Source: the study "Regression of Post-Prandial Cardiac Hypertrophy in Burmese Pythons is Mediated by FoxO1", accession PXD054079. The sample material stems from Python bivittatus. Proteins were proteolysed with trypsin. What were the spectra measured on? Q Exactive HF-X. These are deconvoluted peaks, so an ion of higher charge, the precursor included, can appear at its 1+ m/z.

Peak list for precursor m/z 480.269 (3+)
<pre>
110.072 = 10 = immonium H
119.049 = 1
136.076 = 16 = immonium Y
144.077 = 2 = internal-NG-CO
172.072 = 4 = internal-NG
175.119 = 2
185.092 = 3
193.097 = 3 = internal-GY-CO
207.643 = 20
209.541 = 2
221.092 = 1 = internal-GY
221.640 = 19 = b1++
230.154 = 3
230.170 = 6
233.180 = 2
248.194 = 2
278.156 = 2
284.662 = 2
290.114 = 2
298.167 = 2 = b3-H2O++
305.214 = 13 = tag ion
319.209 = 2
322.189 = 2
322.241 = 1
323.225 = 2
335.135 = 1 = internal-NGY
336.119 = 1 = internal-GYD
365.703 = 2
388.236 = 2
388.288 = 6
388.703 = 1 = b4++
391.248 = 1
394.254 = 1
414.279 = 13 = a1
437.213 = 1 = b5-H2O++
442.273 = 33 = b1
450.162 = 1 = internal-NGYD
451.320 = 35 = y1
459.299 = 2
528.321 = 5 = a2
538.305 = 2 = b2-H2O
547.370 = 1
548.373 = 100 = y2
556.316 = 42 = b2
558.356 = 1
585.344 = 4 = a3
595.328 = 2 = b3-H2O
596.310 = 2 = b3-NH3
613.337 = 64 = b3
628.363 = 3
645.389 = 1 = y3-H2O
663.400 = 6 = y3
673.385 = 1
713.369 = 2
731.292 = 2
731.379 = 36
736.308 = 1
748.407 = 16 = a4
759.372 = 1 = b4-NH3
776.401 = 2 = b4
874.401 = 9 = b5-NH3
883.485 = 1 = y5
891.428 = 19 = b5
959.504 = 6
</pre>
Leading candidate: [TMTpro]-HNGYDPK[TMTpro], probability 99%
Formula: C52[13C]14H101N13[15N]4O18; Monoisotopic mass: 1437.7862 Da; Explained intensity: 78%; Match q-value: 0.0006; Protein match: Creatine kinase S-type, mitochondrial (CKMT2, A0A9F2N2V7); Residues: 131-137; Species: Python bivittatus; Precursor neutral mass: 1437.785 Da; Order not fixed by the main ion series: none